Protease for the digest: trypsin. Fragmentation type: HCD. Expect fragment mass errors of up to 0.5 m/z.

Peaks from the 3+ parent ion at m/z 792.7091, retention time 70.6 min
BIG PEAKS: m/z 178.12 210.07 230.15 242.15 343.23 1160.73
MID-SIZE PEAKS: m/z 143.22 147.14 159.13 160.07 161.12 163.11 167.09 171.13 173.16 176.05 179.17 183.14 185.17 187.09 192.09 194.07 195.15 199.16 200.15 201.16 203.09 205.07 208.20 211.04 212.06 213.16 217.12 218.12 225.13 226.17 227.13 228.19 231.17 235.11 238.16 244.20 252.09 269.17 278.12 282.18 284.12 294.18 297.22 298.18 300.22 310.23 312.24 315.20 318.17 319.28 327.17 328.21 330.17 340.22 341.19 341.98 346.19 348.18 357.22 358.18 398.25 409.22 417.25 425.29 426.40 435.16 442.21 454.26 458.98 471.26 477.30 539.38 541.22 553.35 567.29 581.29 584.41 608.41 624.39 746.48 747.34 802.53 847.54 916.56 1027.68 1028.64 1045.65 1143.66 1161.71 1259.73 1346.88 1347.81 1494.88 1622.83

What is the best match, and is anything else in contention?
LQDNIVAEFSVDENGHMSATAK
Reliability: 99%

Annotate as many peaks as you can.
y(1) (147.14), y(2)-NH3 (201.16), y(2) (218.12), b(2) (242.15), b(3)-NH3 (340.22), b(3) (357.22), b(4)-NH3 (454.26), y(9)^2 (458.98), b(4) (471.26), y(5) (477.30), b(5) (584.41), y(6) (608.41), y(8) (802.53), y(16)^2 (847.54), y(9) (916.56), y(10)-H2O (1027.68), y(10) (1045.65), y(11) (1160.73), y(11) isotope (1161.71), y(12) (1259.73), y(13) (1346.88), y(13) isotope (1347.81), y(15) (1622.83)

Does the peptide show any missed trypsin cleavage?
None.

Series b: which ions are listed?
b2, b3, b4 and b5.